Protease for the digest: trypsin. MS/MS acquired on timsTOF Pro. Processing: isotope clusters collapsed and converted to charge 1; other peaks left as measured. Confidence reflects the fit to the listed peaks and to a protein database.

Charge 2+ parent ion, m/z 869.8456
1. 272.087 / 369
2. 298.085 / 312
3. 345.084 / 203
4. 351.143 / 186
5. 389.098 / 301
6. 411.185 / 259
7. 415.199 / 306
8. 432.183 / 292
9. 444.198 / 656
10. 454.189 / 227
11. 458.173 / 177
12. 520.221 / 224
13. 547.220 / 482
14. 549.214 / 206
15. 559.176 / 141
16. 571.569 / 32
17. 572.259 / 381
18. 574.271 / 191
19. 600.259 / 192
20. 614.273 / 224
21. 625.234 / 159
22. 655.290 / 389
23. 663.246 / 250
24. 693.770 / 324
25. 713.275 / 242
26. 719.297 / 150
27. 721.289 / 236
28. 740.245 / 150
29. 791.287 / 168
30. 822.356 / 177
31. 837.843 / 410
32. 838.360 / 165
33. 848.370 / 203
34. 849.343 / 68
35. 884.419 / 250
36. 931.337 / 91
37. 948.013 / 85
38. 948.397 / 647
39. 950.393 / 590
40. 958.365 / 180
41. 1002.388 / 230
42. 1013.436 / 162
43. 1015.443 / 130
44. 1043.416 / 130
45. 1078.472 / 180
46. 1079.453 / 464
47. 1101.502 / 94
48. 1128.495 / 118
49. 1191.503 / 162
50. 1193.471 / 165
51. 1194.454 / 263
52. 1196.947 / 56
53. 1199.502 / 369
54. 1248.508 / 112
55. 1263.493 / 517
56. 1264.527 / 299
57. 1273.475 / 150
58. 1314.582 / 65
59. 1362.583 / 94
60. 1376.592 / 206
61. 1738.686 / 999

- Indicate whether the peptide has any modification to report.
  Reportable modification: yes; carbamidomethylation on C3, oxidation on M10 and carbamidomethylation on C13.

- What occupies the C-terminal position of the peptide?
  Lysine, i.e. K.

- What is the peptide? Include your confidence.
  {"DSC[+57.0215]LADETQM[+15.9949]QHC[+57.0215]K": "99%"}

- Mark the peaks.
  444.198,y3 +HC[+57.0215]K
572.259,y4 +Q
719.297,y5 +M[+15.9949]
948.397,y7 +TQ
1263.493,y10 +ADE
1376.592,y11 +L
547.220,b5
791.287,b7 +DE
1199.502,y10-CH4SO
345.084,b3-H2O
458.173,b4-H2O
1002.388,b9-H2O
837.843,parent-CH4SO++
1738.686,parent

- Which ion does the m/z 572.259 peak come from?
  m/z 572.259, ion y4, the last 4 residues (QHCK), charge 1+.

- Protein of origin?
  Beta-defensin (Defb23, Q30KP0), residues 36 to 49.